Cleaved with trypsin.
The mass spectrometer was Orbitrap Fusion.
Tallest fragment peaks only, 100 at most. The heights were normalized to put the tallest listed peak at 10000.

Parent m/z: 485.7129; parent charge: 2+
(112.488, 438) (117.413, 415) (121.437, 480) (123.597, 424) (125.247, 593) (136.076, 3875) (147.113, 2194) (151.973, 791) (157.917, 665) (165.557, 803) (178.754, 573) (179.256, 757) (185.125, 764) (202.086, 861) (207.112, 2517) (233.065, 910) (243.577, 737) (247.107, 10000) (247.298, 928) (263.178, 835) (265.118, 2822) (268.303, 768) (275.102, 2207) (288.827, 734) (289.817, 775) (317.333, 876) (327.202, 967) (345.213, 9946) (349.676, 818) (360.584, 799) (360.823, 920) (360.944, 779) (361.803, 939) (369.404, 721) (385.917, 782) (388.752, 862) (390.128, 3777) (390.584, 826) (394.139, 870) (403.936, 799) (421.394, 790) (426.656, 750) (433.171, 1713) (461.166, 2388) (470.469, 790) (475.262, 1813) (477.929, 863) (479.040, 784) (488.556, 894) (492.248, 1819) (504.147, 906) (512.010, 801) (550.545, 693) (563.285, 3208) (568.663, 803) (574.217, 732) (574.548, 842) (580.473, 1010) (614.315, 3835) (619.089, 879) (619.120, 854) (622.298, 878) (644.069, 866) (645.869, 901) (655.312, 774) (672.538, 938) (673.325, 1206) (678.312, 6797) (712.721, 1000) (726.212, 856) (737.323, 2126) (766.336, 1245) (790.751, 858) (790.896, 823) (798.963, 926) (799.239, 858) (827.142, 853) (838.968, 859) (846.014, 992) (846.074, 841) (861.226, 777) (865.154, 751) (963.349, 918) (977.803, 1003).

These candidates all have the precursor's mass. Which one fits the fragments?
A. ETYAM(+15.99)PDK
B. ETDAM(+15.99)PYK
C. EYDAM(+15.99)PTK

C

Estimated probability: 0.99
Fragment ions:
y3 345.213
y6 678.312
imm(Y) 136.076
y6-CH4SO 614.315
b3-H2O 390.128
y5 563.285
a2 265.118
b4-H2O 461.166
b2-H2O 275.102
y1 147.113
y4 492.248
y3-H2O 327.202